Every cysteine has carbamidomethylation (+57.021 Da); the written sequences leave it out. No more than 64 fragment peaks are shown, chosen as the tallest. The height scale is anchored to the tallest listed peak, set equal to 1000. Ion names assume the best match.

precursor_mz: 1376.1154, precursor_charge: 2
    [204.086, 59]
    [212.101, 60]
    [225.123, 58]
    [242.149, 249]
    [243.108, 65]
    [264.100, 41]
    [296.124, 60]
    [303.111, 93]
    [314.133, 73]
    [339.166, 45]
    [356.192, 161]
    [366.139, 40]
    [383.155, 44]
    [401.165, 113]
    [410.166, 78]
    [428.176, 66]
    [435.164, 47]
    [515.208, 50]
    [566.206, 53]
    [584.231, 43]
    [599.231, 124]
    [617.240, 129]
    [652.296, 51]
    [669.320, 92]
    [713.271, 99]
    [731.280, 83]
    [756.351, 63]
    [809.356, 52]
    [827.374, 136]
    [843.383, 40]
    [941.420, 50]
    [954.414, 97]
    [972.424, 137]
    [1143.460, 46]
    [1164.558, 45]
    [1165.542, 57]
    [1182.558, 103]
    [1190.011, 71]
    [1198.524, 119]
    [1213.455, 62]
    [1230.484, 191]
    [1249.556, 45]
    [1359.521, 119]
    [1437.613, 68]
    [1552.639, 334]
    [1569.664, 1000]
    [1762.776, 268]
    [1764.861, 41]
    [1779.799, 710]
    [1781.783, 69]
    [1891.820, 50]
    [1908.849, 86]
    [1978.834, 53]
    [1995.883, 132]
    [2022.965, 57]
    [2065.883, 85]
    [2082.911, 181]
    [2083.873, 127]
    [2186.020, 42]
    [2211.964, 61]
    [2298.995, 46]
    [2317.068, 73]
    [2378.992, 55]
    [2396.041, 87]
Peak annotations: 264.100 is y2 +MN; 435.164 is y4 +NG; 566.206 is y5 +M; 1143.460 is y9; 1230.484 is y10 +S; 1359.521 is y11 +E; 1569.664 is y13 +PL; 1779.799 is y15 +PI; 1908.849 is y16 +E; 1995.883 is y17 +S; 2082.911 is y18 +S; 2211.964 is y19 +E; 2298.995 is y20 +S; 2396.041 is y21 +P; 1198.524 is y21(2+); 242.149 is b2 +LQ; 356.192 is b3 +N; 669.320 is b6 +PSE; 756.351 is b7 +S; 843.383 is b8 +S; 972.424 is b9 +E; 1182.558 is b11 +PI; 1764.861 is b16; 2022.965 is b18 +EE; 2186.020 is b19 +Y; 2317.068 is b20 +M; 303.111 is y3-H2O; 1213.455 is y10-NH3; 1552.639 is y13-NH3; 1762.776 is y15-NH3; 1891.820 is y16-NH3; 1978.834 is y17-NH3; 2065.883 is y18-NH3; 2378.992 is y21-NH3; 1190.011 is y21-NH3(2+); 225.123 is b2-NH3; 339.166 is b3-NH3; 652.296 is b6-NH3; 954.414 is b9-H2O; 1164.558 is b11-H2O; 1165.542 is b11-NH3; 212.101 is internal NP; 243.108 is internal QN; 296.124 is internal PSE-H2O; 314.133 is internal PSE; 401.165 is internal PSES; 428.176 is internal NPSE; 617.240 is internal PSESSE
Proposed peptides:
1. LQNPSESSEPIPLESREEYMNGMN (0.99)
Modifications: none
Theoretical neutral mass: 2750.2164 Da
Precursor error: -0.0 ppm
Protein: Alpha-S1-casein (CSN1S1, P47710)
Residues: 27-50
Taxon: Homo sapiens
Neutral mass: 2750.216 Da
Residues whose order the peaks leave open: L1-Q2, P10-I11, P12-L13, N21-G22, M23-N24

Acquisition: Species: Homo sapiens. Fragmentation mode: HCD.